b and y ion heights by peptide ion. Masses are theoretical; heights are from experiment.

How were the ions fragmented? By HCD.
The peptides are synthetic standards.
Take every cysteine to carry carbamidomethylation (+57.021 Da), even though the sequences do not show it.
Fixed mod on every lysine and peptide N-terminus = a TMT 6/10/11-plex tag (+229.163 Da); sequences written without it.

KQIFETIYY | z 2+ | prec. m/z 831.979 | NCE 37
182.081	4% y(1)
345.145	9% y(2)
488.323	18% b(4)++
552.845	71% b(5)++
587.428	7% b(1)
603.368	100% b(6)++
659.910	19% b(7)++
715.487	8% b(2)
741.442	4% b(8)++
828.571	7% b(3)
975.639	7% b(4)
1104.682	13% b(5)
1205.729	14% b(6)
1318.813	3% b(7)

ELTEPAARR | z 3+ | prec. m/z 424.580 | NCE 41
175.119	82% y(1)
201.632	2% y(3)++
237.151	2% y(4)++
285.677	78% y(5)++
331.220	25% y(2)
350.198	2% y(6)++
359.213	100% b(1)
402.257	6% y(3)
457.264	16% y(8)++
472.297	68% b(2)
473.294	24% y(4)
570.347	20% y(5)
573.345	36% b(3)
702.387	18% b(4)
800.437	2% y(7)

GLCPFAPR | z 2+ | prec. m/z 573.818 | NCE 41
175.119	47% y(1)
272.172	24% y(2)
287.192	19% b(1)
343.209	9% y(3)
400.276	30% b(2)
490.277	2% y(4)
560.306	100% b(3)
587.330	24% y(5)
657.359	5% b(4)
747.361	11% y(6)
804.428	33% b(5)
860.445	6% y(7)
875.465	14% b(6)